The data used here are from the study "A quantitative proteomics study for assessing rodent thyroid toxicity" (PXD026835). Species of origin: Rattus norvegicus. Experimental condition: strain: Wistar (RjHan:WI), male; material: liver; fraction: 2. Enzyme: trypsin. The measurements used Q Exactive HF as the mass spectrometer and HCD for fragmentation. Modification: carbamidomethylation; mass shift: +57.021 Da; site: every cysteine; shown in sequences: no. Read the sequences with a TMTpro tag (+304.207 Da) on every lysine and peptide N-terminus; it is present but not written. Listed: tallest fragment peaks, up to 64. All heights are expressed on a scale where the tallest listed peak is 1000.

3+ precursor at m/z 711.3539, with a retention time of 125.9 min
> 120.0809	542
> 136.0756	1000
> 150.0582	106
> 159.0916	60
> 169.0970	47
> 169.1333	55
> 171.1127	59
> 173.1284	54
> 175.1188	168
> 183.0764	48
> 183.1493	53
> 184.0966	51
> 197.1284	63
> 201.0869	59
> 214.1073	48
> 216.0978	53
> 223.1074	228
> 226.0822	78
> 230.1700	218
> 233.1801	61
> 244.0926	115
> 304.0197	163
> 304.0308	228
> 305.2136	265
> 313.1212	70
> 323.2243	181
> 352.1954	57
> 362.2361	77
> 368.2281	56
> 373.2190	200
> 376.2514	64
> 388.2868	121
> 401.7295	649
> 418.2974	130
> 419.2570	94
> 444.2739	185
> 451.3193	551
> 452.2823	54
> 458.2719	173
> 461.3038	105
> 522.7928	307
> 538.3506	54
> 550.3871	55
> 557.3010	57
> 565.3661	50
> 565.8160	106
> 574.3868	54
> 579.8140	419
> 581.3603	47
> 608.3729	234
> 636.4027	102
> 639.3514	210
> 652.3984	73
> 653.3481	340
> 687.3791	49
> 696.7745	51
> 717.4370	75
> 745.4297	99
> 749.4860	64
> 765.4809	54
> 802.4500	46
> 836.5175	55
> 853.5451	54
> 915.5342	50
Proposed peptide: GVFHGIENFINEASYM
Estimated confidence: 99%
Theoretical neutral mass: 2131.0369 Da
From protein: Glutamate dehydrogenase 1, mitochondrial (Glud1, P10860)
Species: Rattus norvegicus
Precursor neutral mass: 2131.040 Da
Termini: one end was not made by the enzyme
Stretches of unproven order: I10-S14
Matched peaks: [(120.08, "Imm-F"), (136.08, "Imm-Y"), (150.06, "y1+"), (171.11, "int. GI"), (183.08, "int. EA-H2O"), (201.09, "int. EA"), (216.10, "int. EN-CO"), (226.08, "int. EN-H2O"), (244.09, "int. EN"), (305.21, "cleaved tag"), (313.12, "y2+"), (362.24, "b1+"), (373.22, "b4++"), (401.73, "b5++"), (458.27, "b6++"), (461.30, "b2+"), (522.79, "b7++"), (579.81, "b8++"), (608.37, "b3+"), (653.35, "b9++"), (717.44, "a4+"), (745.43, "b4+"), (802.45, "b5+"), (915.53, "b6+")]